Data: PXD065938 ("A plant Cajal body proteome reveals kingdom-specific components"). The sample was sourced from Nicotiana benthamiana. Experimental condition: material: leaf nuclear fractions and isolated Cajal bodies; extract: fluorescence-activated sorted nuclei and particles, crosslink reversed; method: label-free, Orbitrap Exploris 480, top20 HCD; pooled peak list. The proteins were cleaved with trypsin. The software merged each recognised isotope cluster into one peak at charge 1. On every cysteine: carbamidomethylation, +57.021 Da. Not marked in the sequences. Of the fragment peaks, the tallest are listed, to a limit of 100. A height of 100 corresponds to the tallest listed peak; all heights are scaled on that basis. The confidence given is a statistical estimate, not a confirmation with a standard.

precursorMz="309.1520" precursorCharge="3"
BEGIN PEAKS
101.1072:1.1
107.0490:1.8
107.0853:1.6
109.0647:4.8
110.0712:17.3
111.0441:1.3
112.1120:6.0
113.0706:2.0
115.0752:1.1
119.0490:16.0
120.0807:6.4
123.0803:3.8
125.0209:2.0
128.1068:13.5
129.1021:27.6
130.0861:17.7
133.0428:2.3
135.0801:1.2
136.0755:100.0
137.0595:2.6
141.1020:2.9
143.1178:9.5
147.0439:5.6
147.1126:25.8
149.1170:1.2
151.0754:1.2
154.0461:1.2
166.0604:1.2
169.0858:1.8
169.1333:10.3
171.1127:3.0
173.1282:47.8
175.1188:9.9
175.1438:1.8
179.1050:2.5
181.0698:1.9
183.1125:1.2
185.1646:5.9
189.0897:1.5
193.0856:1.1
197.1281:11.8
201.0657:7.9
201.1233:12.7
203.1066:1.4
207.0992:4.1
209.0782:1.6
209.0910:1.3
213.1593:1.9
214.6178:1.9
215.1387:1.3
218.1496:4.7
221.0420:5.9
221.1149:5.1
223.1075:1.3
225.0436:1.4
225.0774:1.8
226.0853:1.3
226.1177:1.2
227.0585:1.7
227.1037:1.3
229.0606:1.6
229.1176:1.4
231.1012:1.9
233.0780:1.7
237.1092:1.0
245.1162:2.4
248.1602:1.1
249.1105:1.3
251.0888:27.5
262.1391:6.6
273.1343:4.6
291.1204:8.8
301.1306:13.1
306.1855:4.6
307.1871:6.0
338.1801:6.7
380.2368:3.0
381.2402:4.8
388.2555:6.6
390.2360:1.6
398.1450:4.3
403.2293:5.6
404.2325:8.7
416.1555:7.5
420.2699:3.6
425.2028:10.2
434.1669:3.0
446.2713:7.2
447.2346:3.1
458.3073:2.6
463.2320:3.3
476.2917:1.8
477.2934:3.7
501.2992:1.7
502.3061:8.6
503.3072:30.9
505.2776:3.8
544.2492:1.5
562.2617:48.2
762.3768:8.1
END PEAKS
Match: YSIHYDK
Match probability: 99%
Lower-ranked matches: -
Modified residues: none
Theoretical neutral mass: 924.4341 Da
Mass error: +0.0 ppm
Intensity explained: 40%
Stretches of unproven order: none
Peak labels: 101.11 imm K, 110.07 imm H, 129.10 y1-H2O, 130.09 y1-NH3, 136.08 imm Y, 147.11 y1, 223.11 a2, 245.12 y2-NH3, 262.14 y2, 338.18 y5++, 416.16 internal HYD, 425.20 y3, 544.25 y4-H2O, 562.26 y4, 762.38 y6